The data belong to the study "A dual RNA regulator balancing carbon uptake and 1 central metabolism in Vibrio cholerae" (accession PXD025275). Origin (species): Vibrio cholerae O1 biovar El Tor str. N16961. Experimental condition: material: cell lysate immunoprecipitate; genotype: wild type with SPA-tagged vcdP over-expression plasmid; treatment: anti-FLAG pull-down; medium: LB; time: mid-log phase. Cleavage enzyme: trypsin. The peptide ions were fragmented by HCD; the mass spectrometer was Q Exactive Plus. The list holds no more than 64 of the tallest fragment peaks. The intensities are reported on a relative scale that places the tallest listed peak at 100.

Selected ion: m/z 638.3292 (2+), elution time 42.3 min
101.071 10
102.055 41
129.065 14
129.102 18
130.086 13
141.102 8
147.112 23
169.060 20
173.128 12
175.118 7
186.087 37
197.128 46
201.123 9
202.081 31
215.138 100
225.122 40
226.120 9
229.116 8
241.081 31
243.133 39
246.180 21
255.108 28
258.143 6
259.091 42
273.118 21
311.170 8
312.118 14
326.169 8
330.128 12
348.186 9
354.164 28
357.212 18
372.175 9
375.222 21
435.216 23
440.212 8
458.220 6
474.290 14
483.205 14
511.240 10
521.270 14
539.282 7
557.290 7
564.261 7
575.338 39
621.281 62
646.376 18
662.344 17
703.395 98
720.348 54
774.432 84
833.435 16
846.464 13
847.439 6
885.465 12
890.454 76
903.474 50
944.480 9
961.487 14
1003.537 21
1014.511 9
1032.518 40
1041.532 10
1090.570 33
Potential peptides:
- GQSLGLVGESGSGK, probability 99%
Modified residues: none; Formula: C52H90N16O21; Monoisotopic mass: 1274.6466 Da; Matched intensity: 36%; From protein: Peptide ABC transporter, ATP-binding protein, putative (VC_A0588, Q9KM01); Location: 312-325; Neutral mass: 1274.644 Da; Residues the ladder does not order: G1-Q2, G11-G13
Fragment assignments: 147.112 y_1 +K, 348.186 y_4 +GSG, 435.216 y_5 +S, 564.261 y_6 +E, 621.281 y_7 +G, 720.348 y_8 +V, 833.435 y_9 +L, 890.454 y_10 +G, 1003.537 y_11 +L, 1090.570 y_12 +S, 186.087 b_2 +GQ, 273.118 b_3 +S, 129.102 y_1-H2O, 130.086 y_1-NH3, 169.060 b_2-NH3, 255.108 b_3-H2O, 539.282 b_6-NH3, 202.081 internal GSG, 258.143 internal SLG, 101.071 Imm-Q, 102.055 Imm-E
Apparently also in the isolation window: ELEEAGATVEVK [z=2] - 243.133 b_2, 246.180 y_2, 372.175 b_3, 375.222 y_3, 474.290 y_4, 575.338 y_5, 646.376 y_6, 703.395 y_7, 774.432 y_8, 903.474 y_9, 1032.518 y_10